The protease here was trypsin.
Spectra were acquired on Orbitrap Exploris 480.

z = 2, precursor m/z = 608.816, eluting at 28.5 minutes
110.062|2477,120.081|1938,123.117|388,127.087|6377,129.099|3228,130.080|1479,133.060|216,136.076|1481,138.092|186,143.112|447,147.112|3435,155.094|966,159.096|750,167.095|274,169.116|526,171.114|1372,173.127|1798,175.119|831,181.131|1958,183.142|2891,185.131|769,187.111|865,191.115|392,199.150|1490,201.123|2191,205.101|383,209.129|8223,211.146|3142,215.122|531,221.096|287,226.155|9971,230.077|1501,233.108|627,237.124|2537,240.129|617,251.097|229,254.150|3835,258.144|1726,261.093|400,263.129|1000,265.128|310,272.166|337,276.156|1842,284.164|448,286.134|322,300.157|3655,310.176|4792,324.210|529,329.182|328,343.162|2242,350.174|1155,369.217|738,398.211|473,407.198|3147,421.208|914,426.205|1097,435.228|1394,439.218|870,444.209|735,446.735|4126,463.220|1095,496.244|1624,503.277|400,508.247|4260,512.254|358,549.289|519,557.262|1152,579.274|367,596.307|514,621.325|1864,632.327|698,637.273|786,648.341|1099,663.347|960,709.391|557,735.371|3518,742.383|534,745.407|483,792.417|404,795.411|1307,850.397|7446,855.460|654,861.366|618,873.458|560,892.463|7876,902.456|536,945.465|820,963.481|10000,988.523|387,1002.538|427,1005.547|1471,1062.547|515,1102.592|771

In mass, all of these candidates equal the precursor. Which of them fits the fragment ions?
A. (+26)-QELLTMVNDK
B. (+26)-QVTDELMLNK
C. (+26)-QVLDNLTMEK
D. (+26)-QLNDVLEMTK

C = (+26)-QVLDNLTMEK.

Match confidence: 90%
Marked peaks: 127.087 -> a1+, 147.112 -> y1+, 226.155 -> a2+, 230.077 -> internal DN, 237.124 -> b2-NH3+, 254.150 -> b2+, 258.144 -> y2-H2O+, 261.093 -> internal ME, 276.156 -> y2+, 329.182 -> internal NLT, 343.162 -> internal LDN, 407.198 -> y3+, 444.209 -> internal DNLT, 508.247 -> y4+, 579.274 -> b5-NH3+, 596.307 -> b5+, 621.325 -> y5+, 709.391 -> b6+, 735.371 -> y6+, 792.417 -> b7-H2O+, 850.397 -> y7+, 945.465 -> y8-H2O+, 963.481 -> y8+, 1062.547 -> y9+